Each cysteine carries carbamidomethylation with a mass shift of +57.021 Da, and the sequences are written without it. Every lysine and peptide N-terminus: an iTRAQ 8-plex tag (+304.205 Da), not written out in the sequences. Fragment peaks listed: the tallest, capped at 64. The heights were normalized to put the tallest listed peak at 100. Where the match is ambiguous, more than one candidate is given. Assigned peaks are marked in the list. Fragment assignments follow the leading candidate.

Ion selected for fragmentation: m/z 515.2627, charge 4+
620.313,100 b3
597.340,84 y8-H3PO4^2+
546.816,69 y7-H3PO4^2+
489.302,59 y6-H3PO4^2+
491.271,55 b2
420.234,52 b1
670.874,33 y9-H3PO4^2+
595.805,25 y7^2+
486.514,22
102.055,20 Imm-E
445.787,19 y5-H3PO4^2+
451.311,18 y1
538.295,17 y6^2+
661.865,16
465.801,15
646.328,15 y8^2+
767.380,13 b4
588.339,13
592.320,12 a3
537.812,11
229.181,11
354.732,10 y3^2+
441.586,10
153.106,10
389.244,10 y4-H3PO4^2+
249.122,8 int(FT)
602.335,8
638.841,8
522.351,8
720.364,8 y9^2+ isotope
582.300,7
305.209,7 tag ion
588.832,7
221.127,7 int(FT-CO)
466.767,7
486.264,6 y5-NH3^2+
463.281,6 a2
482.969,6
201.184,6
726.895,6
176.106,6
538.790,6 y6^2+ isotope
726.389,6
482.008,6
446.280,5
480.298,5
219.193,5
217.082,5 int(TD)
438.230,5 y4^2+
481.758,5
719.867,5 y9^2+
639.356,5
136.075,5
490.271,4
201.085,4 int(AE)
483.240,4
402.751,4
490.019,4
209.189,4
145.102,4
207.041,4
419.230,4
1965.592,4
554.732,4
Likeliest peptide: DAEFTDSLS(ph)TRK
ID confidence: 0.90
Other contenders: DAEFTDSLST(ph)RK - 0.05
Chemical formula: C71[13C]14H141N22[15N]2O32P; Precursor error: -3.6 ppm; Matched intensity: 73%; Bonds covered: 9 of 11; Precursor neutral mass: 2057.022 Da; Order taken from the database: S7-L8, T10-R11

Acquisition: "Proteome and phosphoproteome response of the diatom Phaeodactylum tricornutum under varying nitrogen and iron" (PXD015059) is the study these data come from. The specimen is from Phaeodactylum tricornutum. The instrument was LTQ Orbitrap Velos.